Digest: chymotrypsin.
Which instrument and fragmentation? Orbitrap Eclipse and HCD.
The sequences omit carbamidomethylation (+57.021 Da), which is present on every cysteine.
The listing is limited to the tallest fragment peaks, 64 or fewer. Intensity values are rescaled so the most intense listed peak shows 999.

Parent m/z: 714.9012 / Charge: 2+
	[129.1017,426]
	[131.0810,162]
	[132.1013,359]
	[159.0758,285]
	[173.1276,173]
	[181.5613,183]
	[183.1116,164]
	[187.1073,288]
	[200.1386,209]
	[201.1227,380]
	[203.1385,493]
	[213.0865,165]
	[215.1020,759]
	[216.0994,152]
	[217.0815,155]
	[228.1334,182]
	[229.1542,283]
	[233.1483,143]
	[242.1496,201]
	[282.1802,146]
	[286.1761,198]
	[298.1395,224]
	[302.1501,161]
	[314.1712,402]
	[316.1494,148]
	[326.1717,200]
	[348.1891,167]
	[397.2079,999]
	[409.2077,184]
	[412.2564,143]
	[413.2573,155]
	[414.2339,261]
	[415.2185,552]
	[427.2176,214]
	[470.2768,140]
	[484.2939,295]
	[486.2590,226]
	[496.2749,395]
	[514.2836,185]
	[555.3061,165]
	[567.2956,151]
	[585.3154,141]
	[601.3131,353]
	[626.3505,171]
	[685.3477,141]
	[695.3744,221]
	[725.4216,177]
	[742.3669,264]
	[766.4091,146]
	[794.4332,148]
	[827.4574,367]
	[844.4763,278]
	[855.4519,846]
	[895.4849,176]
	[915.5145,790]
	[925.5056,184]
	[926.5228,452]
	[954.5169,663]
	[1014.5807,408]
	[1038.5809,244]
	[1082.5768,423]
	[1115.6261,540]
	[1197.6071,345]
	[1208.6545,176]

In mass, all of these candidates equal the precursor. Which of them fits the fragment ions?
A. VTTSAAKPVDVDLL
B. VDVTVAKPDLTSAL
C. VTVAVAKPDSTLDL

The answer is B, VDVTVAKPDLTSAL. The number of matched b and y ions is 2 for A, 13 for B and 2 for C.

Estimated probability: 99%
Ions assigned:
131.08: int SA-CO
132.10: y1
159.08: int SA
173.13: int VT-CO
183.11: int VT-H2O
187.11: a2
200.14: int AK
201.12: int VT
203.14: y2
213.09: int PD
215.10: b2
286.18: a3
298.14: int DVT-H2O
314.17: b3
316.15: int DVT
326.17: int PDL
397.21: b4-H2O
414.23: y8-NH3 2+
415.22: b4
427.22: int PDLT
496.27: b5-H2O
514.28: b5
585.32: b6
601.31: y6-H2O
827.46: y8-NH3
844.48: y8
915.51: y9
925.51: b9
1014.58: y10
1038.58: b10
1115.63: y11
1208.65: b12-H2O